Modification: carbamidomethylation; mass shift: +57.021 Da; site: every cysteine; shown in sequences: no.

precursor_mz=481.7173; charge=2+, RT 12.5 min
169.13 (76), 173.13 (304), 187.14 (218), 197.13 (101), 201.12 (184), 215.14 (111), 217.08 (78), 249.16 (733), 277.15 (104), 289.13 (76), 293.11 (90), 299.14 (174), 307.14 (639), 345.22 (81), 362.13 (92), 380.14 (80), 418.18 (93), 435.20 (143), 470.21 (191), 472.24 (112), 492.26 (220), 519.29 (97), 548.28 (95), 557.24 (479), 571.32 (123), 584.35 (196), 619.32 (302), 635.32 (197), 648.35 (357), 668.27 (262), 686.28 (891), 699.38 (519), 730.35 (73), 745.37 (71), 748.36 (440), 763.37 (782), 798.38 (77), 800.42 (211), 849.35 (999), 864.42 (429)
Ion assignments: 217.08 ES internal | 249.16 a2 | 277.15 b2 | 289.13 y2-H2O | 293.11 YE internal | 307.14 y2 | 362.13 YES-H2O internal | 380.14 YES internal | 470.21 y3 | 557.24 y4 | 668.27 y5-H2O | 686.28 y5
Match: IYESYCK
Certainty: 99%
Cleavages seen: 4 of 6; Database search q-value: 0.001; Organism: Saccharomyces cerevisiae; Stretches of unproven order: I1-Y2, C6-K7

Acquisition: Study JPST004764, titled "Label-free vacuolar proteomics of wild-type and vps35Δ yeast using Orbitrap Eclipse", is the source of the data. The material is from Saccharomyces cerevisiae. Cleavage enzyme: trypsin. The spectra come from Orbitrap Eclipse, and fragmentation was by HCD.